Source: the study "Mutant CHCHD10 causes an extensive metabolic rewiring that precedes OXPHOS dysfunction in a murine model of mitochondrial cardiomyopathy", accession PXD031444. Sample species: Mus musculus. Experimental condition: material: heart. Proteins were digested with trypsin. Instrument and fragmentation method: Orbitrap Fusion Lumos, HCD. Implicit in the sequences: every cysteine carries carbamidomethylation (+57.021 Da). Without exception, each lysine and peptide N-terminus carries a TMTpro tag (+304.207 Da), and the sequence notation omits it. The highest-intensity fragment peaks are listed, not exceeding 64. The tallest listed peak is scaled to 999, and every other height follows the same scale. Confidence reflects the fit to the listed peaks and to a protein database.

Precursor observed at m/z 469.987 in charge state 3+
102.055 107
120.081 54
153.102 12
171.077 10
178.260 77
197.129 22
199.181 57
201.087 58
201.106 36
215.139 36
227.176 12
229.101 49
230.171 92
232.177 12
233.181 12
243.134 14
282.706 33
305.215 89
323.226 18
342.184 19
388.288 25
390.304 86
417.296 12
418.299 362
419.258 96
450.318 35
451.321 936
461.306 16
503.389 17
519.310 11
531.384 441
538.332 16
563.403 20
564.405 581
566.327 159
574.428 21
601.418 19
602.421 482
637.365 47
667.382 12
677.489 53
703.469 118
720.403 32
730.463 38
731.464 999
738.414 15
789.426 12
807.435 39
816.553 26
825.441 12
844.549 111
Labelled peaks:
451.32	y1
564.41	y2
282.71	y2^2+
677.49	y3
418.30	b1
531.38	b2
602.42	b3
731.46	b4
844.55	b5
390.30	a1
503.39	a2
574.43	a3
703.47	a4
816.55	a5
199.18	int. IL-CO
201.09	int. AE
215.14	int. EI-CO
227.18	int. IL
243.13	int. EI
102.06	imm(E)
305.22	intact tag
Leading candidate: LLAEILK
Match confidence: strong, 95%
PTMs: only the fixed ones
Molecular formula: C54[13C]14H120N10[15N]4O16
Intensity explained: 82%
Order taken from the database: none